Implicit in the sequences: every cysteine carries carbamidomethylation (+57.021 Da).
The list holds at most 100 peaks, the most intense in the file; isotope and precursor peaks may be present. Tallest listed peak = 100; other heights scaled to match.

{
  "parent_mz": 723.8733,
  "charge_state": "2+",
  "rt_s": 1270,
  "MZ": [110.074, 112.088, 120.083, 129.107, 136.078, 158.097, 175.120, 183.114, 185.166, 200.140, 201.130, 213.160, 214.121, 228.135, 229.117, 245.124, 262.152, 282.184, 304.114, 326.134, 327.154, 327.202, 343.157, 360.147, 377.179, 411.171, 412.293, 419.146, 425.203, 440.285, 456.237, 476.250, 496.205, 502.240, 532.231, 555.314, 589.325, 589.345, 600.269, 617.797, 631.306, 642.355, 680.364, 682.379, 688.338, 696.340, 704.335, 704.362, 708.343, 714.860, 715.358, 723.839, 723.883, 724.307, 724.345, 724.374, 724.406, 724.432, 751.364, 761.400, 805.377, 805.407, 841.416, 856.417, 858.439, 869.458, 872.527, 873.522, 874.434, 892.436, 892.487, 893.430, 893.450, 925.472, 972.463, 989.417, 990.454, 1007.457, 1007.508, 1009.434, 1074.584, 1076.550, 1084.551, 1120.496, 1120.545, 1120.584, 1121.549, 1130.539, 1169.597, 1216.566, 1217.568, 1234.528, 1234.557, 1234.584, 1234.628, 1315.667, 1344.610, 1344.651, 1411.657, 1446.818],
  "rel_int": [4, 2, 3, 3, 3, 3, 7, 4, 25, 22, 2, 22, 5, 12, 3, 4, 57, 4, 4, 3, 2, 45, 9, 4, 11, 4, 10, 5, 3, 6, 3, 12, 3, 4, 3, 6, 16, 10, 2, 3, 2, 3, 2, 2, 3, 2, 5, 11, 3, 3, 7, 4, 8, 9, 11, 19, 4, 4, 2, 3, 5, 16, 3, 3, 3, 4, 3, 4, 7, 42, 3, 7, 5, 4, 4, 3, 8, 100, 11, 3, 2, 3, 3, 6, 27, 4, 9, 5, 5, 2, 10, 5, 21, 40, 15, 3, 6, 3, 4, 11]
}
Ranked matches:
  LVNIDSTDIVDSR, 0.99
Mods: none
Molecular formula: C60H103N17O24
Theoretical neutral mass: 1445.7362 Da
Error: -2.9 ppm
Intensity explained: 64%
Precursor neutral mass: 1445.732 Da
Stretches of unproven order: L1-V2
Annotation: 112.088 is R-NH3 immonium, 175.120 is y1, 185.166 is a2, 200.140 is internal-NI-CO, 213.160 is b2, 228.135 is internal-NI, 229.117 is internal-ID, 245.124 is y2-NH3, 262.152 is y2, 304.114 is internal-DST, 327.202 is b3, 360.147 is y3-NH3, 377.179 is y3, 412.293 is a4, 440.285 is b4, 476.250 is y4, 555.314 is b5, 589.325 is y5, 617.797 is y11++, 642.355 is b6, 704.362 is y6, 714.860 is precursor-H2O++, 715.358 is precursor-NH3++, 805.407 is y7, 874.434 is y8-H2O, 892.436 is y8, 990.454 is y9-NH3, 1007.457 is y9, 1120.545 is y10, 1121.549 is y10 13C, 1216.566 is y11-H2O, 1217.568 is y11-NH3, 1234.584 is y11, 1315.667 is y12-H2O

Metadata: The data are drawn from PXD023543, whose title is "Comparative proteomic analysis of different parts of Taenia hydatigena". Taxon: Taenia hydatigena. Cyst parts ground in liquid nitrogen with protease inhibitors, centrifuged, filtered; SDS-PAGE, gel bands in-gel digested; nanoLC-MS/MS on LTQ Orbitrap Velos, DDA top 8, HCD; Mascot search against Taenia solium database, iBAQ label-free quantification. Protease used: trypsin.